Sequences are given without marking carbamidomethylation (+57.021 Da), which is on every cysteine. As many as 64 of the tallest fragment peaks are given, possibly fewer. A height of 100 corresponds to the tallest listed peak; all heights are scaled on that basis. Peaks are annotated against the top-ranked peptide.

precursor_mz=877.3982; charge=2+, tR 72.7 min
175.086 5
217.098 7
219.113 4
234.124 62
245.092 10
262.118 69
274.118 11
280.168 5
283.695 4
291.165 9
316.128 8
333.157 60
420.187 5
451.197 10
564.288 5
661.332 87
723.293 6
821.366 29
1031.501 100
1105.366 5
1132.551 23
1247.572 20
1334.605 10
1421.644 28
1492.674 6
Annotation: 291.165 (y3), 451.197 (y4), 564.288 (y5), 661.332 (y6), 821.366 (y7), 1031.501 (y9), 1132.551 (y10), 1247.572 (y11), 1334.605 (y12), 1421.644 (y13), 1492.674 (y14), 262.118 (b2), 333.157 (b3), 420.187 (b4), 723.293 (b7), 245.092 (b2-NH3), 316.128 (b3-NH3), 234.124 (a2), 219.113 (int FA)
Interpretation: NFASSDTPLCPLCGSK, probability 0.99
Modifications: only the fixed ones; Chemical formula: C73H116N20O26S2; Calculated mass: 1752.7811 Da; Error: +0.4 ppm; Backbone bonds with an ion: 11 of 15; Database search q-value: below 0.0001; Species: Bacillus subtilis; Measured neutral mass: 1752.782 Da; Order taken from the database: N1-F2, P8-L9, G14-K16

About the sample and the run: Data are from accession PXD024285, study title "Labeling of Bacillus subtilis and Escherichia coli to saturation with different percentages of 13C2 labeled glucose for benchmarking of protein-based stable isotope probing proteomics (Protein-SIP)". The study's record names Escherichia coli and Bacillus subtilis subsp. subtilis 6051-HGW. Recorded for this sample: strain: ATCC 6051; material: cells; medium: Bacillus minimal medium with glucose; treatment: glucose-2-13C labeling; dose: 0% 13C2 glucose (natural abundance). The proteins had been digested by trypsin. Measured on Q Exactive Plus (HCD).